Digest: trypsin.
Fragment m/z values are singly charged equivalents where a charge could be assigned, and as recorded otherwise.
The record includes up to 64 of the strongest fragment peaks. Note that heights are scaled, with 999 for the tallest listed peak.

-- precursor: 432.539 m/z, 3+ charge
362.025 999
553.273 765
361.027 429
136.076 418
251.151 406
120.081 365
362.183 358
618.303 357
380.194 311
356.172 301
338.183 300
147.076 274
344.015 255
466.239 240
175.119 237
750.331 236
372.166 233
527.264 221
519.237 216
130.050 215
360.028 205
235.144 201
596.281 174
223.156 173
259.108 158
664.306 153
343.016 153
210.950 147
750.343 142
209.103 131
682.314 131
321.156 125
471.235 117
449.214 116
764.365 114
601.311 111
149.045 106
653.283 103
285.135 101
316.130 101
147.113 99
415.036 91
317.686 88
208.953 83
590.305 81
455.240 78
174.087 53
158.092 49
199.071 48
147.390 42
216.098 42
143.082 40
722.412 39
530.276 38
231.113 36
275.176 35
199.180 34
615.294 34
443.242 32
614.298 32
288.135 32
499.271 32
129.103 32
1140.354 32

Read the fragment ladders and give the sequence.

Precursor (3+) at m/z 432.539: neutral mass 1294.595 Da.

Stepping through the y ions from the C-terminus, beginning from water plus a proton (19.018):
y1 175.119: +156.101 = R
y2 338.183: +163.064 = Y
y3 466.239: +128.056 = Q
y4 553.273: +87.034 = S
y5 682.314: +129.041 = E
Intact peptide (MH+) less the final y ion: 613.29 = an unresolved gap

b fragments, read from the N-terminus, starting with one proton (1.007):
b2 251.151: +250.144 = a gap that could be H + L/I
b3 380.194: +129.043 = E
b4 527.264: +147.070 = F
b5 614.298: +87.034 = S

Reading, N- to C-terminus: [250.144 Da]EFSESQYR (unresolved stretches are given as masses).

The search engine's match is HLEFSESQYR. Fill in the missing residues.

250.144 = HL (calculated 250.143)
Whole peptide: calculated 1294.594 Da, measured 1294.595.

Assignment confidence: 0.99
Ions assigned: 553.273 y4; 136.076 Imm-Y; 251.151 b2; 120.081 Imm-F; 362.183 b3-H2O; 380.194 b3; 338.183 y2; 466.239 y3; 175.119 y1; 372.166 b6^2; 527.264 b4; 596.281 b5-H2O; 223.156 a2; 664.306 y5-H2O; 682.314 y5; 321.156 y2-NH3; 449.214 y3-NH3; 158.092 y1-NH3; 216.098 int. SQ; 614.298 b5